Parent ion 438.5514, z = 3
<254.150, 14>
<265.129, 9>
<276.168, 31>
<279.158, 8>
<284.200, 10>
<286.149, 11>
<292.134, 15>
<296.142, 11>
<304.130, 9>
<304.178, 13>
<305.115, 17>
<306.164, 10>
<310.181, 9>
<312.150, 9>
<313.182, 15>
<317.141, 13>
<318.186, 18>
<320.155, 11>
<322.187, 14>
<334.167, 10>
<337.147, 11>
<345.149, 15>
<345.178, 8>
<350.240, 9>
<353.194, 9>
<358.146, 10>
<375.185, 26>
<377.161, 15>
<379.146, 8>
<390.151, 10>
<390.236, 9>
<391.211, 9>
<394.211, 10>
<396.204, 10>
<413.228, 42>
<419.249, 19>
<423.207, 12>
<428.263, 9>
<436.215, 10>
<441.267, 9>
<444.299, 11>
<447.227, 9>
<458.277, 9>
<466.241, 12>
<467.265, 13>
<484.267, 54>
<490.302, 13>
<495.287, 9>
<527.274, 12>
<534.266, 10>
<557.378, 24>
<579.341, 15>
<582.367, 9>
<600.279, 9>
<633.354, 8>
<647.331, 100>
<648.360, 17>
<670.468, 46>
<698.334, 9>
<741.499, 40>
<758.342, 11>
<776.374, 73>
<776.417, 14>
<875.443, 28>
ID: GYAFVEYAHTR, 99%
Molecular formula: C61H84N16O17 | Calculated mass: 1312.6200 Da | Precursor error: +9.4 ppm | Matched intensity: 35% | Backbone bonds with an ion: 7 of 10 | Taxon: Hordeum vulgare
Ions assigned:
<254.150, 14> [n/a]
<265.129, 9> [n/a]
<276.168, 31> [y2]
<279.158, 8> [n/a]
<284.200, 10> [n/a]
<286.149, 11> [n/a]
<292.134, 15> [b3]
<296.142, 11> [n/a]
<304.130, 9> [n/a]
<304.178, 13> [n/a]
<305.115, 17> [n/a]
<306.164, 10> [n/a]
<310.181, 9> [n/a]
<312.150, 9> [n/a]
<313.182, 15> [n/a]
<317.141, 13> [n/a]
<318.186, 18> [AFV internal]
<320.155, 11> [n/a]
<322.187, 14> [n/a]
<334.167, 10> [n/a]
<337.147, 11> [n/a]
<345.149, 15> [n/a]
<345.178, 8> [n/a]
<350.240, 9> [n/a]
<353.194, 9> [n/a]
<358.146, 10> [n/a]
<375.185, 26> [n/a]
<377.161, 15> [n/a]
<379.146, 8> [n/a]
<390.151, 10> [n/a]
<390.236, 9> [n/a]
<391.211, 9> [n/a]
<394.211, 10> [n/a]
<396.204, 10> [y3-NH3]
<413.228, 42> [y3]
<419.249, 19> [n/a]
<423.207, 12> [n/a]
<428.263, 9> [n/a]
<436.215, 10> [n/a]
<441.267, 9> [n/a]
<444.299, 11> [n/a]
<447.227, 9> [AFVE internal]
<458.277, 9> [n/a]
<466.241, 12> [n/a]
<467.265, 13> [n/a]
<484.267, 54> [y4]
<490.302, 13> [n/a]
<495.287, 9> [n/a]
<527.274, 12> [n/a]
<534.266, 10> [n/a]
<557.378, 24> [n/a]
<579.341, 15> [n/a]
<582.367, 9> [n/a]
<600.279, 9> [n/a]
<633.354, 8> [n/a]
<647.331, 100> [y5]
<648.360, 17> [n/a]
<670.468, 46> [n/a]
<698.334, 9> [n/a]
<741.499, 40> [n/a]
<758.342, 11> [n/a]
<776.374, 73> [y6]
<776.417, 14> [n/a]
<875.443, 28> [y7]

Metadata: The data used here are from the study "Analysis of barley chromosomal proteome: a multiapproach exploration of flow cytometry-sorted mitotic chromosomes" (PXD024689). Sample source (organism): Hordeum vulgare. The proteins were cleaved with trypsin. The mass spectrometer was maXis.